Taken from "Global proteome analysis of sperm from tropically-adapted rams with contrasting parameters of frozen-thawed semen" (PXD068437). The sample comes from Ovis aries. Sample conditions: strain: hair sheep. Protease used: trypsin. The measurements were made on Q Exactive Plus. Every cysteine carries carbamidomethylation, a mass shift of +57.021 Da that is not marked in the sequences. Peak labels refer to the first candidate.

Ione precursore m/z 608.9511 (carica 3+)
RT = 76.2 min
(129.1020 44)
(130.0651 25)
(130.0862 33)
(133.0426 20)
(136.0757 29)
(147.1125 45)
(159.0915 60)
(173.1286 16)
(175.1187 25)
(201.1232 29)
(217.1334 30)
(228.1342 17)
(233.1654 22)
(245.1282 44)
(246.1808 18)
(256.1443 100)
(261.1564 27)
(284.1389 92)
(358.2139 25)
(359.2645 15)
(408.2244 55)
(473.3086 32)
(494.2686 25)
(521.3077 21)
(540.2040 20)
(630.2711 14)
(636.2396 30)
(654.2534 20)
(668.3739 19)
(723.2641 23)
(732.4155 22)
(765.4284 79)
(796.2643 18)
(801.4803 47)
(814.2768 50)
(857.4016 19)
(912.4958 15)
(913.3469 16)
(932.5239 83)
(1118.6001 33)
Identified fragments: 147.1125 y1 | 261.1564 y3 | 408.2244 y4 | 521.3077 y5 | 668.3739 y6 | 765.4284 y7 | 912.4958 y8 | 540.2040 b5 | 654.2534 b6 | 814.2768 b7 | 913.3469 b8 | 129.1020 y1-H2O | 130.0862 y1-NH3 | 636.2396 b6-H2O | 796.2643 b7-H2O | 358.2139 internal PFI | 133.0426 C(cam) immonium
Candidate peptides:
1. ESDHANCVFPFIFGGK, secure, 99%
Mods: only the fixed ones
Elemental formula: C83H117N21O24S
Monoisotopic mass: 1823.8301 Da
Mass error: +0.7 ppm
Share of listed intensity explained: 40%
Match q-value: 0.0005
Observed mass: 1823.831 Da
Termini: one end was not made by the enzyme
Stretches of unproven order: E1-A5